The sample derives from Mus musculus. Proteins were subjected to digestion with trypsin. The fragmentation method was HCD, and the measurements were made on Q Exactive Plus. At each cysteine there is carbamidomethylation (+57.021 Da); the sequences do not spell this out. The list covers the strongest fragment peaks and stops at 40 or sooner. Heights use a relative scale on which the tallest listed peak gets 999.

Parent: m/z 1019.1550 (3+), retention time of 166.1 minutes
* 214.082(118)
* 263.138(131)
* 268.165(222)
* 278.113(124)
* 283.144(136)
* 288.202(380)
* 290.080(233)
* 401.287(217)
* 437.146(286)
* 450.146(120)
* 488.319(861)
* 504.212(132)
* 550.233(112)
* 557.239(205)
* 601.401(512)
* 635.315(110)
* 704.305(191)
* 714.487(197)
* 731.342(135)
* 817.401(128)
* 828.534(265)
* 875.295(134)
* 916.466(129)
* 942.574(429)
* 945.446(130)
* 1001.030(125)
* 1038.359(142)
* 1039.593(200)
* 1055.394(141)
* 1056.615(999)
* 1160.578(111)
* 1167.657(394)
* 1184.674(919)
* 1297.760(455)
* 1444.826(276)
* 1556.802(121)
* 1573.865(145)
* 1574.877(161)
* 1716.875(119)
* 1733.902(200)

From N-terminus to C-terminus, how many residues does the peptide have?
25 residues in total.

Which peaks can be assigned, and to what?
y2 +IR at 288.202, y3 +I at 401.287, y4 +S at 488.319, y5 +L at 601.401, y6 +L at 714.487, y7 +N at 828.534, y8 +N at 942.574, y9 +N at 1056.615, y10 +Q at 1184.674, y11 +L at 1297.760, y12 +F at 1444.826, y13 +E at 1573.865, y14 +C at 1733.902, y17^2 +PAV at 1001.030, b8 at 1055.394, y9-NH3 at 1039.593, y10-NH3 at 1167.657, y14-NH3 at 1716.875, b4-H2O at 450.146, b7-NH3 at 875.295, b8-NH3 at 1038.359, PAV internal at 268.165, YN internal at 278.113, CE internal at 290.080, CEF internal at 437.146, CEFL internal at 550.233, PAVCE internal at 557.239, PAVCEF internal at 704.305, y13+i at 1574.877

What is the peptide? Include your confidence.
GCSYFYNYPAVCEFLQNNNLLSIIR (0.99)

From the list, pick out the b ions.
b8.

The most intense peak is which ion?
The peak at m/z 1056.615 is assigned to y9, which represents the last 9 residues (NNNLLSIIR), charge 1+.

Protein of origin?
Serine/threonine-protein phosphatase 2B catalytic subunit beta isoform (Ppp3cb, P48453), residues 264 to 288.